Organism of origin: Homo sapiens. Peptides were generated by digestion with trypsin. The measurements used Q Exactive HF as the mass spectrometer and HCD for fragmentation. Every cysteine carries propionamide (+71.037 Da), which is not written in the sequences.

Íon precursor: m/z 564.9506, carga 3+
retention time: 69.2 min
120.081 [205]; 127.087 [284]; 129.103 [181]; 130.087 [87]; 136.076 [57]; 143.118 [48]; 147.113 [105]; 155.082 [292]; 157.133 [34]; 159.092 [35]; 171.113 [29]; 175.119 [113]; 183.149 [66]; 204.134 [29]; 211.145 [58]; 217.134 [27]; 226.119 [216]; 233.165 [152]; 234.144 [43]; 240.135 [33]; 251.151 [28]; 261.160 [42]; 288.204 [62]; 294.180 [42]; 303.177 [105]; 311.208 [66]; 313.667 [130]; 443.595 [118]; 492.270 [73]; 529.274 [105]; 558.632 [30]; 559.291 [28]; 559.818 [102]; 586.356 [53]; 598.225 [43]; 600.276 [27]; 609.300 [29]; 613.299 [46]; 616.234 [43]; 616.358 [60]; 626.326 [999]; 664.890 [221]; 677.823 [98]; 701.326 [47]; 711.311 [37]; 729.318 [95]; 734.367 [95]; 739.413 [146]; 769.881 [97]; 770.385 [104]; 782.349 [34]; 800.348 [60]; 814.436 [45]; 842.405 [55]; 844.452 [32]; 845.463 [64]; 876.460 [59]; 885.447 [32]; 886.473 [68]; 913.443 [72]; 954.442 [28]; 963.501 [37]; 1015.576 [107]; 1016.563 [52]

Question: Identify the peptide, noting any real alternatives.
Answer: GPALEDFSHLPPEQR
Confidence: 99%

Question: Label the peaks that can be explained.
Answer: 175.119: y1; 303.177: y2; 529.274: y4; 626.326: y5; 313.667: y5++; 739.413: y6; 963.501: y8; 613.299: y10++; 677.823: y11++; 734.367: y12++; 769.881: y13++; 155.082: b2; 226.119: b3; 609.300: y5-NH3; 127.087: a2; 183.149: internal LP-CO; 211.145: internal LP; 251.151: internal HL; 120.081: F immonium; 770.385: y13++ isotope

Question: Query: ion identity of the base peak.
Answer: What appears at m/z 626.326 is y5, namely the last 5 residues (PPEQR), charge 1+.

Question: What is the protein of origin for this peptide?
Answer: Formin-binding protein 1-like (FNBP1L, Q5T0N5), residues 389 to 403.

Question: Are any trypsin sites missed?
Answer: Missed sites: 0.

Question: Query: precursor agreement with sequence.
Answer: The calculated value is m/z 564.9495, and the resulting error is +1.9 ppm.